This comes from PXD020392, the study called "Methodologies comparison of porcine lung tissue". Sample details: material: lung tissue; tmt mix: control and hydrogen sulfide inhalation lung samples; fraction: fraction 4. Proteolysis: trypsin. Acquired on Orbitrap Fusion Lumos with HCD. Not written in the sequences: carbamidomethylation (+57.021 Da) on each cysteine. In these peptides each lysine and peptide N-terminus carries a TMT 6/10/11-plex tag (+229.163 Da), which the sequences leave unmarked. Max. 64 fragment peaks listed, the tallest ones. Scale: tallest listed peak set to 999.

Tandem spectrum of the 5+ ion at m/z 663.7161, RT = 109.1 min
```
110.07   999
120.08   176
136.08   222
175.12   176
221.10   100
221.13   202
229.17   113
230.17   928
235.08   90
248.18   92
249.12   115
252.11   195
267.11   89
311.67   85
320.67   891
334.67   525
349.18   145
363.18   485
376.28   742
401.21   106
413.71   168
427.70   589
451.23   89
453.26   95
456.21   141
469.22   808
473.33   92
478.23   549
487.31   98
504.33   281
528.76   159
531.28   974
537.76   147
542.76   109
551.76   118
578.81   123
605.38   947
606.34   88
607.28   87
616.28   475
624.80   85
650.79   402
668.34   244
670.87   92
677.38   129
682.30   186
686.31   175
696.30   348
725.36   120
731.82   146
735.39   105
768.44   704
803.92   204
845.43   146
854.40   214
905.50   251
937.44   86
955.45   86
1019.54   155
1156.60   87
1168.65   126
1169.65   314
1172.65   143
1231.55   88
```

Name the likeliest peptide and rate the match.
WDHGETFECAVM(ox)HEALHNHYTQK (near certain)

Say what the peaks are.
110.07 Imm-H
120.08 Imm-F
136.08 Imm-Y
221.13 internal-TF-CO
230.17 whole tag
249.12 internal-TF
252.11 internal-HN
267.11 internal-HE
334.67 b3(2+)
363.18 b4(2+)
376.28 y1
427.70 b5(2+)
451.23 internal-HEAL
453.26 y5(2+)
469.22 b6-H2O(2+)
478.23 b6(2+)
487.31 y2-NH3
504.33 y2
531.28 b2
542.76 b7-H2O(2+)
551.76 b7(2+)
578.81 y7(2+)
605.38 y3
607.28 b8-H2O(2+)
616.28 b8(2+)
668.34 b3
670.87 y9(2+)
696.30 b9(2+)
725.36 b4
731.82 b10(2+)
735.39 y10(2+)
768.44 y4
803.92 y11(2+)
854.40 b5
905.50 y5
937.44 b6-H2O
955.45 b6
1019.54 y6
1156.60 y7
1231.55 b8

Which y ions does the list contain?
y1, y2, y3, y4, y5, y6, y7, y9, y10 and y11.

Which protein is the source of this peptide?
Ig-like domain-containing protein (A0A4X1U066), residues 368 to 390 (not unique: other genes encoding it, 6).

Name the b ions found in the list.
b2, b3, b4, b5, b6, b7, b8, b9 and b10.